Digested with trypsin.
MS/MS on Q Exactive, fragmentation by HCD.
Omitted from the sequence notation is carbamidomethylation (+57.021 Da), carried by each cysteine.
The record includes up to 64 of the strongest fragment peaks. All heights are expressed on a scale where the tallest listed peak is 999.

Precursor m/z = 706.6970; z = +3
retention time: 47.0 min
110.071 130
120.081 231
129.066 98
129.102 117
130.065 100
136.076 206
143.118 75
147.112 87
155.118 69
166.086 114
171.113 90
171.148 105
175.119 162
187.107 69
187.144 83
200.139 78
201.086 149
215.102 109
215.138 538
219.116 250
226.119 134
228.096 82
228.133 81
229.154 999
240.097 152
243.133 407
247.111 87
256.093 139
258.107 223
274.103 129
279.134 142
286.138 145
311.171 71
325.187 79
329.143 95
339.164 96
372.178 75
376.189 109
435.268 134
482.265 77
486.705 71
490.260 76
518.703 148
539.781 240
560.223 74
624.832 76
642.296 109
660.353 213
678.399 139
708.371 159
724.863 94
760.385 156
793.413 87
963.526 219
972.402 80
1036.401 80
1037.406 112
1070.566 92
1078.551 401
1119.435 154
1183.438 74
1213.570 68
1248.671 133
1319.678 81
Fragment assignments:
y1	175.12
y3	435.27
y5	678.40
y6	793.41
y8	963.53
y8++	482.27
y9	1078.55
y9++	539.78
y11	1248.67
y11++	624.83
y12	1319.68
y12++	660.35
y13++	724.86
y14++	760.39
b2	243.13
b3	372.18
a2	215.14
internal-EAG-H2O	240.10
internal-EAG	258.11
internal-GIN[Deamidated]	286.14
internal-AEAG	329.14
internal-DFL	376.19
immonium F	120.08
Best hit: LEEQVAEAGIN[Deamidated]GLDKDFLR
Confidence: very high, 99%
Could also be: nothing close
Backbone bonds with an ion: 12 of 18; Measured neutral mass: 2117.069 Da